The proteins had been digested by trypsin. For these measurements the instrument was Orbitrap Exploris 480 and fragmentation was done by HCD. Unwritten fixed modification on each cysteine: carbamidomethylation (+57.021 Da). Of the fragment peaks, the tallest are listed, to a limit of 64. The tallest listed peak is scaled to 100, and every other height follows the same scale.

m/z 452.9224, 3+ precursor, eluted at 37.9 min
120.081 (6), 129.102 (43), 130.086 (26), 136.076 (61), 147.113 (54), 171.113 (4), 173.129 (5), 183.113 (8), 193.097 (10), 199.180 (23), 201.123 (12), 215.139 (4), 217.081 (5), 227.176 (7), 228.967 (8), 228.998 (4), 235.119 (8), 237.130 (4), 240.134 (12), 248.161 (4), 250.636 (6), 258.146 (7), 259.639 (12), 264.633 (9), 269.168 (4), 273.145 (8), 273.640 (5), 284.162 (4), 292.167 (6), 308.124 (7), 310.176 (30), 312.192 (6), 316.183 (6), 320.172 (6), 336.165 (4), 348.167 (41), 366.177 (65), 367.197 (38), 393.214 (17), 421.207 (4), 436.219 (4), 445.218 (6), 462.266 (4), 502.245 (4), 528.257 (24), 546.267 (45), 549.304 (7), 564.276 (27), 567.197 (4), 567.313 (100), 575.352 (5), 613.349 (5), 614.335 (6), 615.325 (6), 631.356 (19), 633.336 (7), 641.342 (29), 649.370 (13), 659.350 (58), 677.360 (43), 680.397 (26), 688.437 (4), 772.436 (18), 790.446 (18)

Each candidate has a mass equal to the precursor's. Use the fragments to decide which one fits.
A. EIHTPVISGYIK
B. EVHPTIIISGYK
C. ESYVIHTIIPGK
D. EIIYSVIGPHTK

Option B, EVHPTIIISGYK. The counts of b and y ions that match are 6 for A, 10 for B, 2 for C and 2 for D.

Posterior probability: 99%
Annotation: 567.313: y5+ | 366.177: b3+ | 136.076: immonium Y | 659.350: b6-H2O+ | 147.113: y1+ | 546.267: b5-H2O+ | 129.102: y1-H2O+ | 677.360: b6+ | 348.167: b3-H2O+ | 367.197: y3+ | 310.176: y2+ | 564.276: b5+ | 680.397: y6+ | 130.086: y1-NH3+ | 199.180: internal-II-CO | 790.446: b7+ | 772.436: b7-H2O+ | 649.370: a6+ | 240.134: internal-ISG-H2O | 201.123: a2+ | 235.119: internal-HP | 549.304: y5-H2O+ | 258.146: internal-ISG | 308.124: internal-SGY | 227.176: internal-II | 445.218: b4-H2O+ | 292.167: y2-H2O+ | 312.192: internal-PTI | 273.640: b5-H2O++ | 336.165: internal-HPT | 215.139: internal-TI | 436.219: y4-H2O+ | 284.162: y5++ | 421.207: internal-ISGY